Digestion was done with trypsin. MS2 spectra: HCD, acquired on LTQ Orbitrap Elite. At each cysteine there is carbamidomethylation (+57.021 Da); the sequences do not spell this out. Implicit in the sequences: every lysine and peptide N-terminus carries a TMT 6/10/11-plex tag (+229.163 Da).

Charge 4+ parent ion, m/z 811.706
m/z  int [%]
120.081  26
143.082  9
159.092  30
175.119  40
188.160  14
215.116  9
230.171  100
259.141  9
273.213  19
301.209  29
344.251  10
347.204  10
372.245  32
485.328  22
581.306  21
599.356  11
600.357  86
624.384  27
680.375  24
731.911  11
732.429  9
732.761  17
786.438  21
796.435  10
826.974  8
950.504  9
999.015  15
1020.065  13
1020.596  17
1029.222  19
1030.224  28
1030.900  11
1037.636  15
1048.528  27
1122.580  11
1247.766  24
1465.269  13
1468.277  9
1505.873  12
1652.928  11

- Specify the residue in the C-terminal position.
  R, that is, arginine.

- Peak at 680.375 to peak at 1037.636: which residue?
  The spacing of 357.261 matches lysine (K) with a TMT 6/10/11-plex tag, whose residue mass is 357.258.

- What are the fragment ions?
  {"F immonium": 120.081, "W immonium": 159.092, "y(1)": 175.119, "intact tag": 230.171, "y(2)-17": 259.141, "a(1)": 273.213, "b(1)": 301.209, "a(2)": 344.251, "y(3)": 347.204, "b(2)": 372.245, "b(3)": 485.328, "y(5)": 581.306, "b(4)": 600.357, "y(9)(2+)": 624.384, "y(6)": 680.375, "b(9)(2+)": 731.911, "y(16)(3+)": 732.761, "b(5)": 786.438, "b(10)(2+)": 796.435, "y(13)(2+)": 826.974, "b(14)(2+)": 999.015, "y(7)-17": 1020.596, "y(7)": 1037.636, "b(7)": 1048.528, "y(9)": 1247.766, "y(12)": 1505.873, "y(13)": 1652.928}

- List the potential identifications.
  1. AAIDWFDGKEFSGNPIKVSFATR - fairly high

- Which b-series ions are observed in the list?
  b1, b2, b3, b4, b5, b7, b9, b10 and b14.

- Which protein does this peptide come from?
  RNA-binding protein FUS (Fus, P56959), residues 342 to 364 (other genes whose proteins hold it: 2).

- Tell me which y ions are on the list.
  y1, y3, y5, y6, y7, y9, y12, y13 and y16.